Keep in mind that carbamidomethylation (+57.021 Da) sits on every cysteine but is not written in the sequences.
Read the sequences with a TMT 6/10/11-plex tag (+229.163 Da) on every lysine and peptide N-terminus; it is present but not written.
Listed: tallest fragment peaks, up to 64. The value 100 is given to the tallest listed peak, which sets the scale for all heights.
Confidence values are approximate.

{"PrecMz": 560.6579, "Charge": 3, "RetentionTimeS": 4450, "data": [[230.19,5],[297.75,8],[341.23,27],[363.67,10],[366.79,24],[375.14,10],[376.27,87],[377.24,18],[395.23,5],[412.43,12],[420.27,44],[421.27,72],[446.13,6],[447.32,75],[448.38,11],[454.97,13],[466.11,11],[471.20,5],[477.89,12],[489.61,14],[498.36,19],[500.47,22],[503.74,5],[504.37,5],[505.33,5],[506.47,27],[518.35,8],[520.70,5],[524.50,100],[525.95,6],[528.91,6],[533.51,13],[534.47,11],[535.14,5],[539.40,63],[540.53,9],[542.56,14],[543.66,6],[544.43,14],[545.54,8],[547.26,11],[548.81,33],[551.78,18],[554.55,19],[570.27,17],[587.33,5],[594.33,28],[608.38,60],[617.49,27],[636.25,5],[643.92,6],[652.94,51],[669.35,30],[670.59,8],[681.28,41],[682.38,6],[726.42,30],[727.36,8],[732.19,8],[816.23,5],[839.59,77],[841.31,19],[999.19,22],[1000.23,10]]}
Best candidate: QIVVGICSM[Oxidation]AK (very high)
Mods: oxidation on M9
Precursor error: +0.2 ppm
Intensity explained: 60%
Cleavages seen: 9 of 10
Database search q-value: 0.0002
From protein: Inositol hexakisphosphate and diphosphoinositol-pentakisphosphate kinase 2 (PPIP5K2, O43314)
Species: Homo sapiens
Measured neutral mass: 1678.952 Da
Fragment ions: 297.75 y3^2 | 341.23 y4^2 | 363.67 b5^2 | 376.27 y1 | 377.24 y1 13C | 420.27 b6^2 | 421.27 y5^2 | 447.32 y2 | 448.38 y2 13C | 471.20 b2 | 477.89 y6^2 | 500.47 b7^2 | 506.47 y7^2 | 570.27 b3 | 594.33 y3 | 608.38 b9-H2O^2 | 617.49 b9^2 | 643.92 b10-H2O^2 | 652.94 b10^2 | 669.35 b4 | 681.28 y4 | 682.38 y4 13C | 726.42 b5 | 727.36 b5 13C | 839.59 b6 | 841.31 y5

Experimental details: This sample is of Homo sapiens origin. Recorded for this sample: run type: fraction series; material: hiPSC-derived pancreatic endocrine cells and adult pancreatic islets (mixed in TMT pool); extract: basic pH reversed-phase peptide fraction. Protein digestion was performed with trypsin. Peptides were fragmented with CID and the spectra were recorded on Orbitrap Fusion. Fragments were measured at unit resolution, so match them within 0.5 m/z.